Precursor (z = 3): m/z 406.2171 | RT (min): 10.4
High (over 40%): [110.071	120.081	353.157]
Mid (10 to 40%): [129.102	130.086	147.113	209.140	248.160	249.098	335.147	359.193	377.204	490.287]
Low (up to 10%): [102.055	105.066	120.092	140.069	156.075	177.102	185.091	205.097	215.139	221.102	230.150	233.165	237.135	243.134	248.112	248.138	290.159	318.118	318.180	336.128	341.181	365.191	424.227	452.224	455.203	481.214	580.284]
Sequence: SQHVAGFLETK 0.99
Modifications: none; Chemical formula: C54H85N15O17; Theoretical neutral mass: 1215.6248 Da; Precursor mass error: +3.8 ppm; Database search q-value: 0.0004; Protein match: Voltage-dependent anion channel protein 2 (CLF_102045, H2KPI5); Location: 49-59; Species: Clonorchis sinensis; Observed mass: 1215.629 Da; Order taken from the database: S1-H3, A5-G6
Ions assigned:
| m/z | ion |
|---|---|
| 120.081 | imm. F |
| 110.071 | imm. H |
| 353.157 | b3 |
| 248.160 | y2 |
| 359.193 | y3-18 |
| 129.102 | y1-18 |
| 147.113 | y1 |
| 130.086 | y1-17 |
| 335.147 | b3-18 |
| 490.287 | y4 |
| 377.204 | y3 |
| 243.134 | int LE |
| 230.150 | y2-18 |
| 452.224 | b4 |
| 177.102 | int GF-28 |
| 237.135 | y4-17^2 |
| 336.128 | b3-17 |
| 215.139 | int LE-28 |
| 580.284 | b6 |
| 205.097 | int GF |
| 102.055 | imm. E |
| 365.191 | int QHV |
| 318.180 | int GFL |
| 424.227 | y8-17^2 |

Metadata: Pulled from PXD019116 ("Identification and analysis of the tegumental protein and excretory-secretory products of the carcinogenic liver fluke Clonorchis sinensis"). Species in the dataset: Rattus norvegicus and Clonorchis sinensis. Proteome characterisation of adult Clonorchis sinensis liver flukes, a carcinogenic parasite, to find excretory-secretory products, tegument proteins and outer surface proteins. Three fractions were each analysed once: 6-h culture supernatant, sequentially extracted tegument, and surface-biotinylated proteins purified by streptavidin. Recorded for this sample: time: adult stage. Proteolysis: trypsin. Acquisition instrument: LTQ Orbitrap Elite.